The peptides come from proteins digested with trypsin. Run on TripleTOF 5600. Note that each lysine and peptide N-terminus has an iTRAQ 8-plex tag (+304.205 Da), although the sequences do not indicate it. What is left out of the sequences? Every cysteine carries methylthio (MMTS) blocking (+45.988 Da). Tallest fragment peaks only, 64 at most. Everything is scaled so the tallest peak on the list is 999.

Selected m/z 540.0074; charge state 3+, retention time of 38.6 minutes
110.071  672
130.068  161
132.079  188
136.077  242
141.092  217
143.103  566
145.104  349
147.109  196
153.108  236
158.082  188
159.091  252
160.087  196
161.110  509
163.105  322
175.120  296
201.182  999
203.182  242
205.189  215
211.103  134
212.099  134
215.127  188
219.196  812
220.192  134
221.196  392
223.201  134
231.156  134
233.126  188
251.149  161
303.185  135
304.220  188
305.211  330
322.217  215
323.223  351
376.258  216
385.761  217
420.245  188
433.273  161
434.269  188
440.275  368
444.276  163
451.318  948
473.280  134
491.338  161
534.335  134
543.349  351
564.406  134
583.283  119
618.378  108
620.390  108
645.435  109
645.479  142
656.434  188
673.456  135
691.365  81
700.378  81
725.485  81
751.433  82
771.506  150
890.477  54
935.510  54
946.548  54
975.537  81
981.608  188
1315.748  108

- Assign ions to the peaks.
  451.318 [y1] | 751.433 [y3] | 473.280 [y5++] | 231.156 [b1++] | 673.456 [b3] | 385.761 [b4++] | 981.608 [b6] | 543.349 [b2-NH3] | 656.434 [b3-NH3] | 645.479 [a3] | 534.335 [prec-NH3+++] | 159.091 [immonium W] | 305.211 [intact tag]

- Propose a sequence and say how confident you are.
  RVLPPNWK
Confidence: very strong
Next best: none in contention

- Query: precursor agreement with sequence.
  Theory gives m/z 540.0065; the error is then +1.7 ppm.

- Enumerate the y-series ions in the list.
  y1, y3 and y5.

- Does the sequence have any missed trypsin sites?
  1: after R1.